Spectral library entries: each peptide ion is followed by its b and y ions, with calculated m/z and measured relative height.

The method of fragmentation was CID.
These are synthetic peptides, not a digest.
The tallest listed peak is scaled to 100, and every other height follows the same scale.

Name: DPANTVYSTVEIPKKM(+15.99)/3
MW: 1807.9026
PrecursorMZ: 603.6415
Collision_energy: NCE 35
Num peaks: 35
213.09 8 b2
260.15 3 y4^2
284.12 15 b3
294.15 2 y2
316.69 6 y5^2
381.21 7 y6^2
398.17 11 b4
422.24 2 y3
430.75 4 y7^2
481.27 9 y8^2
499.21 12 b5
519.30 35 y4
524.79 12 y9^2
598.28 1 b6
606.32 3 y10^2
632.38 10 y5
655.85 42 y11^2
706.38 58 y12^2
758.39 2 b14^2
761.35 18 b7
761.42 18 y6
763.40 100 y13^2
798.92 61 y14^2
822.44 16 b15^2
847.45 1 y15^2
848.38 2 b8
860.49 5 y7
949.43 2 b9
961.54 3 y8
1048.49 2 b10
1048.57 2 y9
1177.54 3 b11
1211.63 1 y10
1290.62 1 b12
1310.70 1 y11

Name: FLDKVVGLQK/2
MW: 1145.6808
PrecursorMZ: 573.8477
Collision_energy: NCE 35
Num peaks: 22
261.16 21 b2
275.17 10 y2
322.21 1 y6^2
376.19 21 b3
380.22 4 b7^2
386.26 31 y7^2
388.26 6 y3
436.77 3 b8^2
443.77 67 y8^2
445.28 80 y4
500.31 53 y9^2
504.28 26 b4
544.35 100 y5
603.35 48 b5
643.41 87 y6
702.42 48 b6
759.44 11 b7
771.51 44 y7
872.52 39 b8
886.54 95 y8
999.62 50 y9
1000.58 59 b9

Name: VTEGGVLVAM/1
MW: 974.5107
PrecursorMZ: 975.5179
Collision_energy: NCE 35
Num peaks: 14
320.16 1 y3
330.17 1 b3
387.19 1 b4
433.25 2 y4
444.21 5 b5
532.32 1 y5
543.28 13 b6
589.34 1 y6
646.36 4 y7
656.36 45 b7
755.43 100 b8
775.40 6 y8
826.47 85 b9
876.45 1 y9

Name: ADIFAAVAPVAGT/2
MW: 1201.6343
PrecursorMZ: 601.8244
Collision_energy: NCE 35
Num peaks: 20
177.09 1 y2
187.07 1 b2
248.12 1 y3
300.16 1 b3
347.19 1 y4
444.25 9 y5
447.22 1 b4
515.28 79 y6
518.26 6 b5
589.30 9 b6
614.35 6 y7
685.39 8 y8
688.37 100 b7
756.43 2 y9
759.40 14 b8
856.46 1 b9
903.49 2 y10
955.52 2 b10
1026.56 1 b11
1083.58 1 b12

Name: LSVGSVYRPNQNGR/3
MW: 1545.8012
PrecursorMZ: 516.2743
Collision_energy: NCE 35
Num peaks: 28
175.12 1 y1
201.12 8 b2
232.14 1 y2
300.19 2 b3
343.17 1 y6^2
346.18 6 y3
357.21 3 b4
421.22 7 y7^2
431.74 4 b8^2
444.25 4 b5
474.24 2 y4
480.27 6 b9^2
502.75 33 y8^2
543.31 3 b6
552.29 13 y9^2
588.28 2 y5
595.80 23 y10^2
601.32 11 b11^2
624.32 82 y11^2
658.34 1 b12^2
673.85 100 y12^2
685.34 3 y6
686.85 3 b13^2
706.38 1 b7
717.37 31 y13^2
841.44 1 y7
862.48 1 b8
1073.57 1 b10

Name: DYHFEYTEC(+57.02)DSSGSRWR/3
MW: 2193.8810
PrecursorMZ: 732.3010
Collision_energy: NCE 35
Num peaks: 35
259.15 1 y3^2
279.10 1 b2
346.64 1 b5^2
361.20 2 y2
374.70 3 y6^2
416.16 12 b3
418.21 13 y7^2
428.17 2 b6^2
517.30 1 y3
543.21 1 b8^2
555.74 13 y9^2
563.22 6 b4
604.33 2 y4
620.26 6 y10^2
623.23 2 b9^2
661.35 2 y5
670.79 10 y11^2
692.27 8 b5
724.26 41 b11^2
748.38 2 y6
752.32 25 y12^2
796.29 2 b13^2
816.84 41 y13^2
835.42 6 y7
855.33 3 b6
890.37 100 y14^2
950.44 3 y8
956.38 2 b7
958.90 13 y15^2
1010.89 3 b16^2
1040.43 1 y16^2
1085.42 1 b8
1239.52 1 y10
1245.45 1 b9
1360.48 4 b10

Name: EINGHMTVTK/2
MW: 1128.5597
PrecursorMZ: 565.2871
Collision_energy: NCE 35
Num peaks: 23
243.13 9 b2
248.16 46 y2
276.13 9 b5^2
290.16 6 y5^2
347.23 18 y3
357.18 7 b3
358.69 19 y6^2
387.20 15 y7^2
392.18 8 b7^2
414.20 15 b4
444.22 100 y8^2
448.28 30 y4
500.77 50 y9^2
551.26 34 b5
579.32 52 y5
682.30 13 b6
716.38 32 y6
773.40 62 y7
783.35 17 b7
882.41 33 b8
887.44 87 y8
983.46 59 b9
1000.52 7 y9

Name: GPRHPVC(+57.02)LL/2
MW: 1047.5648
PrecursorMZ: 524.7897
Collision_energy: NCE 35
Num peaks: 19
155.08 1 b2
245.19 2 y2
273.15 1 b5^2
311.18 2 b3
322.68 1 b6^2
402.70 32 b7^2
405.22 12 y3
447.75 1 y7^2
448.24 15 b4
459.24 100 b8^2
496.28 6 y8^2
504.29 1 y4
545.29 1 b5
601.34 12 y5
644.36 25 b6
738.40 2 y6
804.39 2 b7
894.50 1 y7
917.48 1 b8

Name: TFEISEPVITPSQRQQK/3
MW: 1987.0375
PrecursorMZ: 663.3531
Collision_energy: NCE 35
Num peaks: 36
202.12 1 y3^2
249.12 13 b2
275.17 1 y2
280.17 1 y4^2
344.20 1 y5^2
378.17 12 b3
403.23 1 y3
436.24 1 y7^2
486.76 2 y8^2
491.25 7 b4
543.31 1 y9^2
559.33 1 y4
578.28 4 b5
592.84 1 y10^2
641.37 24 y11^2
687.39 1 y5
705.89 11 y12^2
707.32 4 b6
749.40 52 y13^2
774.42 1 y6
793.41 1 b14^2
804.38 1 b7
805.95 38 y14^2
857.44 1 b15^2
870.47 100 y15^2
871.47 31 y7
903.45 1 b8
921.47 1 b16^2
944.00 1 y16^2
972.52 1 y8
1016.53 1 b9
1085.61 1 y9
1117.58 1 b10
1184.67 1 y10
1281.73 1 y11
1497.80 1 y13

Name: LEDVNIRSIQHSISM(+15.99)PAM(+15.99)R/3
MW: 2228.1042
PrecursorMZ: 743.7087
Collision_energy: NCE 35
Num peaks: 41
243.13 4 b2
319.14 1 y5^2
322.15 1 y2
358.16 9 b3
393.19 1 y3
419.20 1 y7^2
457.23 4 b4
462.72 1 y8^2
464.25 2 b8^2
490.24 30 y4
520.79 2 b9^2
531.25 25 y9^2
571.27 2 b5
584.82 4 b10^2
595.28 3 y10^2
637.28 12 y5
653.35 35 b11^2
684.36 10 b6
695.33 27 y12^2
696.87 100 b12^2
724.31 68 y6
753.41 22 b13^2
773.38 26 y13^2
796.92 9 b14^2
829.93 9 y14^2
837.40 32 y7
840.46 6 b7
870.44 30 b15^2
886.95 20 y15^2
924.43 42 y8
927.49 7 b8
936.48 11 y16^2
954.49 5 b17^2
1040.57 16 b9
1058.52 7 y18^2
1061.49 11 y9
1168.63 38 b10
1189.55 2 y10
1302.63 1 y11
1305.69 3 b11
1739.87 1 b15

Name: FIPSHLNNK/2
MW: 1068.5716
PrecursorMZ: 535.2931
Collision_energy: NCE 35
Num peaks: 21
261.16 7 y2
261.16 7 b2
313.17 2 y5^2
348.20 1 b6^2
356.69 1 y6^2
358.21 1 b3
375.20 1 y3
405.22 100 y7^2
405.22 100 b7^2
445.24 1 b4
461.76 1 y8^2
462.24 1 b8^2
488.28 2 y4
582.30 1 b5
625.34 2 y5
695.39 1 b6
712.37 2 y6
809.43 46 y7
809.43 46 b7
922.51 1 y8
923.47 1 b8

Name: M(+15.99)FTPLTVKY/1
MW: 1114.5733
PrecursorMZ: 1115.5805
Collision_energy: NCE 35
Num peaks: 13
310.18 1 y2
396.16 12 b3
409.24 2 y3
493.21 4 b4
510.29 11 y4
606.30 8 b5
623.38 8 y5
707.34 17 b6
720.43 100 y6
806.41 43 b7
821.48 26 y7
934.51 75 b8
968.55 4 y8